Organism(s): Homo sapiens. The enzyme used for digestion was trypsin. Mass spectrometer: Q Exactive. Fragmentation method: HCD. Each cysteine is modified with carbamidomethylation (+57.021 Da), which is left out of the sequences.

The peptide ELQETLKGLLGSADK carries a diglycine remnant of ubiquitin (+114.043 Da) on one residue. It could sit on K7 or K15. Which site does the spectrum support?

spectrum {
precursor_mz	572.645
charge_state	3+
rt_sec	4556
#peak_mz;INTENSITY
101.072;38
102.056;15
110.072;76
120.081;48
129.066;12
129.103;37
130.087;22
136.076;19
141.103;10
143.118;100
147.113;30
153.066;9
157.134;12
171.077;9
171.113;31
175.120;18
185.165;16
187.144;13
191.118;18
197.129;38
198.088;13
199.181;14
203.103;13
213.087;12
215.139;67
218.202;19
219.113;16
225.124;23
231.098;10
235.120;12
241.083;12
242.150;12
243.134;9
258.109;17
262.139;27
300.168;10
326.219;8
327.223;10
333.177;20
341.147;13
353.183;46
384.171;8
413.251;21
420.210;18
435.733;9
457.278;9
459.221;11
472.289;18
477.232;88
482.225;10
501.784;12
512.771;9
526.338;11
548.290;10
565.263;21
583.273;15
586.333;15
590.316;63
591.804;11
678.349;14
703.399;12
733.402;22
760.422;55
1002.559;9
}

y5 at 477.232, y6 at 590.316 and y8 at 760.422 will fit K7 but will not fit K15. It sits on K7: ELQETLK(gg)GLLGSADK.

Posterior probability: 99%
Ions assigned:
mz,ion
147.113,y1 +K
262.139,y2 +D
333.177,y3 +A
420.210,y4 +S
477.232,y5 +G
590.316,y6 +L
703.399,y7 +L
760.422,y8 +G
1002.559,y9 +K(gg)
501.784,y9^2
243.134,b2 +EL
129.103,y1-H2O
130.087,y1-NH3
459.221,y5-H2O
225.124,b2-H2O
353.183,b3-H2O
482.225,b4-H2O
583.273,b5-H2O
102.056,a1
215.139,a2
413.251,internal LK(gg)G
457.278,internal TLK(gg)
526.338,internal LK(gg)GL
101.072,immonium Q